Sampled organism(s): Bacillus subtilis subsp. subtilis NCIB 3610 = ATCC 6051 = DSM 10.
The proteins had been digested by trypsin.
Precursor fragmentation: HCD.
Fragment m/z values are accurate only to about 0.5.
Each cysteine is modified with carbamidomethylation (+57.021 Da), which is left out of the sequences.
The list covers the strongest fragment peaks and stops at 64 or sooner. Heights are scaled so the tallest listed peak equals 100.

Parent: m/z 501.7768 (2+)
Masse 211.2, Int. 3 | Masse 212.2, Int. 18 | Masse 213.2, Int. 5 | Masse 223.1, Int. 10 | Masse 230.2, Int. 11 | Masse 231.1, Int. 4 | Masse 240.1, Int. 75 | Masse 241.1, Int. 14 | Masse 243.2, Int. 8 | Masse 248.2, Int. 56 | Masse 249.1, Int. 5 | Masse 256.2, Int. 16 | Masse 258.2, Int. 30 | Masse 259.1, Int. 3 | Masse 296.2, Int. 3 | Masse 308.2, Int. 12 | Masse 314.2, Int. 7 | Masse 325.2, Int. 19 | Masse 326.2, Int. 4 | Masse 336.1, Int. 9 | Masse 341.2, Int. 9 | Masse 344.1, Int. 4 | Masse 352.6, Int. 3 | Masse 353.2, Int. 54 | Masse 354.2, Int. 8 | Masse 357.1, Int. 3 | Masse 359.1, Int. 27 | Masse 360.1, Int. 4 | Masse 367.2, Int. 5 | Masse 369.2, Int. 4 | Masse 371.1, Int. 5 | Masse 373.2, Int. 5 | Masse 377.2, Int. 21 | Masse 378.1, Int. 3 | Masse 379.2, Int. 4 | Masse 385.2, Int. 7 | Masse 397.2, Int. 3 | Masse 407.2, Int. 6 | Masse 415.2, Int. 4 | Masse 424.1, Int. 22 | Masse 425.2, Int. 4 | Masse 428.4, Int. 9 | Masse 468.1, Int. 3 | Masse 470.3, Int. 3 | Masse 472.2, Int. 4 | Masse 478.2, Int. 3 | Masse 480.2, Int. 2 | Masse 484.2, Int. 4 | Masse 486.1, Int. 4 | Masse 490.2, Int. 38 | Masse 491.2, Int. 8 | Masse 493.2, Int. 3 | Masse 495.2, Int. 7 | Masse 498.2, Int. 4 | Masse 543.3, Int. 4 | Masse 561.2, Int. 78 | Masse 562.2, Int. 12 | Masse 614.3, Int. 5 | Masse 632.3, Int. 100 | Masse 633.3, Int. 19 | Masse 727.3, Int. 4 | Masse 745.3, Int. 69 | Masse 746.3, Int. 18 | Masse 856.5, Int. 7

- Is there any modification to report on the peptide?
  The answer is no.

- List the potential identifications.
  EQLAALETK
Confidence in the match: near certain, 99%

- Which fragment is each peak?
  248.2  y2
377.2  y3
490.2  y4
561.2  y5
632.3  y6
745.3  y7
373.2  y7^2+
258.2  b2
371.1  b3
359.1  y3-18
472.2  y4-18
543.3  y5-18
614.3  y6-18
428.4  y8-18^2+
424.1  b4-18
495.2  b5-18
230.2  a2 or y2-18
378.1  y3 isotope
491.2  y4 isotope
562.2  y5 isotope
633.3  y6 isotope
746.3  y7 isotope

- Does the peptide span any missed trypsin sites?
  Missed sites: 0.